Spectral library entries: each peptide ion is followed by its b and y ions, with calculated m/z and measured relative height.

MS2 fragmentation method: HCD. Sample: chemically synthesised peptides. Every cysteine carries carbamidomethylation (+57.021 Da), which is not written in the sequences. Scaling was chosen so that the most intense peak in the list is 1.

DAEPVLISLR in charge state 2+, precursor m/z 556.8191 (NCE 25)
175.119  0.010 y_1 / 187.071  0.320 b_2 / 288.203  0.010 y_2 / 316.114  0.230 b_3 / 375.235  0.180 y_3 / 399.266  1.000 y_7(2+) / 413.167  0.020 b_4 / 463.787  0.040 y_8(2+)
488.319  0.120 y_4 / 512.235  0.020 b_5 / 601.403  0.130 y_5 / 625.319  0.020 b_6 / 700.472  0.040 y_6 / 738.403  0.010 b_7 / 797.524  0.570 y_7 / 926.567  0.030 y_8

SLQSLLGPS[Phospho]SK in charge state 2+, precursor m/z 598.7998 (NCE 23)
147.113  0.050 y_1 / 201.123  0.340 b_2 / 329.182  0.250 b_3 / 416.214  0.080 b_4 / 498.196  0.140 y_4 / 498.742  0.470 y_9(2+) / 529.298  0.220 b_5 / 555.217  1.000 y_5
642.382  0.260 b_6 / 668.302  0.630 y_6 / 699.404  0.060 b_7 / 781.386  0.150 y_7 / 868.418  0.590 y_8 / 996.476  0.100 y_9

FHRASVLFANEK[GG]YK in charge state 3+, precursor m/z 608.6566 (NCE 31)
147.113  0.130 y_1 / 285.135  0.030 b_2 / 300.156  0.130 b_5(2+) / 310.176  0.160 y_2 / 341.182  0.040 y_4(2+) / 349.690  0.370 b_6(2+) / 398.203  0.060 y_5(2+) / 406.232  0.760 b_7(2+)
433.722  0.050 y_6(2+) / 441.236  0.050 b_3 / 479.767  0.560 b_8(2+) / 507.256  0.100 y_7(2+) / 512.273  0.030 b_4 / 515.285  0.240 b_9(2+) / 552.314  0.310 y_3 / 572.307  0.050 b_10(2+)
599.305  0.180 b_5 / 636.828  0.040 b_11(2+) / 681.357  0.250 y_4 / 698.373  0.890 b_6 / 770.418  0.070 y_12(2+) / 795.400  0.730 y_5 / 811.457  1.000 b_7 / 838.947  0.050 y_13(2+)
839.428  0.050 b_13(2+) / 866.437  0.820 y_6 / 958.526  0.260 b_8 / 1013.505  0.530 y_7 / 1029.563  0.110 b_9 / 1126.589  0.090 y_8 / 1272.648  0.020 b_11

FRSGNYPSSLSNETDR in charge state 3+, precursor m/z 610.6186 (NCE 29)
175.119  0.130 y_1 / 363.172  0.030 b_6(2+) / 391.194  0.120 y_3 / 411.698  0.130 b_7(2+) / 417.701  0.020 y_7(2+) / 455.214  0.030 b_8(2+) / 520.236  0.100 y_4 / 553.260  0.220 y_10(2+)
562.273  0.220 b_5 / 634.279  0.350 y_5 / 721.311  1.000 y_6 / 725.337  0.720 b_6 / 834.395  0.210 y_7 / 909.421  0.100 b_8 / 921.427  0.280 y_8 / 996.453  0.180 b_9
1008.459  0.270 y_9 / 1105.512  0.100 y_10 / 1109.537  0.020 b_10 / 1196.569  0.020 b_11

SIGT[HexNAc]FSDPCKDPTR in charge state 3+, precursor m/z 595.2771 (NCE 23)
175.119  0.030 y_1 / 201.123  0.520 b_2 / 373.219  1.000 y_3 / 437.216  0.280 y_7(2+) / 488.246  0.130 y_4 / 538.245  0.060 y_9(2+) / 611.780  0.260 y_10(2+) / 792.354  0.680 y_12(2+)
873.425  0.540 y_7 / 1075.484  0.150 y_9

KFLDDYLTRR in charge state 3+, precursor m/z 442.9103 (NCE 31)
175.119  0.190 y_1 / 276.171  0.020 b_2 / 354.711  0.420 y_5(2+) / 412.225  0.280 y_6(2+) / 432.268  0.020 y_3 / 469.738  0.120 y_7(2+) / 504.282  0.030 b_4 / 526.280  0.500 y_8(2+)
545.352  0.050 y_4 / 599.814  1.000 y_9(2+) / 619.309  0.020 b_5

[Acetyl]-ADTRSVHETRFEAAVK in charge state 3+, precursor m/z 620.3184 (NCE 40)
147.113  0.950 y_1 / 159.113  0.010 y_3(2+) / 229.082  0.040 b_2 / 246.181  0.210 y_2 / 317.218  0.030 y_3 / 330.130  0.050 b_3 / 388.255  0.030 y_4 / 405.199  0.090 b_7(2+)
461.261  0.070 y_8(2+) / 469.720  0.110 b_8(2+) / 486.231  0.110 b_4 / 520.244  0.040 b_9(2+) / 573.263  0.070 b_5 / 598.294  0.140 b_10(2+) / 671.829  0.110 b_11(2+) / 672.331  0.300 b_6
687.362  0.030 y_12(2+) / 736.350  1.000 b_12(2+) / 771.868  0.700 b_13(2+) / 807.387  0.740 b_14(2+) / 809.390  0.150 b_7 / 856.921  0.080 b_15(2+) / 938.433  0.270 b_8 / 1039.480  0.040 b_9

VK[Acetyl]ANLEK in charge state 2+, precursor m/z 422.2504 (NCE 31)
147.113  0.500 y_1 / 228.134  0.230 b_4(2+) / 270.181  0.330 b_2 / 276.155  0.180 y_2 / 341.218  0.130 b_3 / 372.716  0.110 y_6(2+) / 389.239  0.140 y_3 / 455.261  0.100 b_4
503.282  0.220 y_4 / 568.345  0.050 b_5 / 574.320  1.000 y_5 / 744.425  0.840 y_6

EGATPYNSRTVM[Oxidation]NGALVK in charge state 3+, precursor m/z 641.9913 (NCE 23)
147.113  0.020 y_1 / 187.071  0.020 b_2 / 258.108  0.030 b_3 / 359.156  0.060 b_4 / 596.329  0.040 y_11(2+) / 653.351  0.070 y_12(2+) / 734.882  0.060 y_13(2+) / 748.402  0.020 y_7
783.409  1.000 y_14(2+) / 833.933  0.100 y_15(2+) / 869.451  0.030 y_16(2+) / 897.962  0.020 y_17(2+)

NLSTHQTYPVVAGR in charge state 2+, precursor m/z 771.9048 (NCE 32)
175.119  0.080 y_1 / 228.134  0.290 b_2 / 232.140  0.090 y_2 / 303.178  0.200 y_3 / 315.166  0.070 b_3 / 402.246  0.120 y_4 / 416.214  0.010 b_4 / 501.314  0.020 y_5
553.273  0.170 b_5 / 564.301  0.490 y_10(2+) / 571.285  0.010 b_10(2+) / 598.367  0.720 y_6 / 614.825  0.180 y_11(2+) / 658.341  0.370 y_12(2+) / 681.331  0.230 b_6 / 714.883  0.090 y_13(2+)
761.430  0.410 y_7 / 782.379  0.110 b_7 / 862.478  1.000 y_8 / 945.442  0.130 b_8 / 990.537  0.970 y_9 / 1127.596  0.360 y_10 / 1141.564  0.030 b_10 / 1228.643  0.200 y_11
1240.632  0.020 b_11 / 1315.675  0.200 y_12

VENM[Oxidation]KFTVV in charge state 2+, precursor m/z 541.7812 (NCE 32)
118.086  0.710 y_1 / 217.155  0.540 y_2 / 229.118  1.000 b_2 / 297.186  0.030 y_5(2+) / 343.161  0.210 b_3 / 383.184  0.050 b_6(2+) / 427.726  0.040 y_7(2+) / 433.707  0.230 b_7(2+)
483.242  0.040 b_8(2+) / 490.197  0.250 b_4 / 593.366  0.230 y_5 / 618.292  0.190 b_5 / 740.401  0.070 y_6 / 765.360  0.280 b_6 / 854.444  0.320 y_7 / 866.408  0.880 b_7
965.476  0.200 b_8 / 983.487  0.140 y_8

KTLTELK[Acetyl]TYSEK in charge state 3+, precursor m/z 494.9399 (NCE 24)
147.113  0.110 y_1 / 314.153  0.060 y_5(2+) / 343.234  0.020 b_3 / 363.187  0.170 y_3 / 399.206  0.150 y_6(2+) / 428.761  0.080 b_7(2+) / 444.282  0.060 b_4 / 455.748  0.140 y_7(2+)
479.284  0.020 b_8(2+) / 526.251  0.260 y_4 / 570.793  0.020 y_9(2+) / 573.324  0.310 b_5 / 627.298  1.000 y_5 / 686.408  0.220 b_6 / 797.404  0.300 y_6 / 856.514  0.070 b_7
910.488  0.030 y_7 / 957.562  0.020 b_8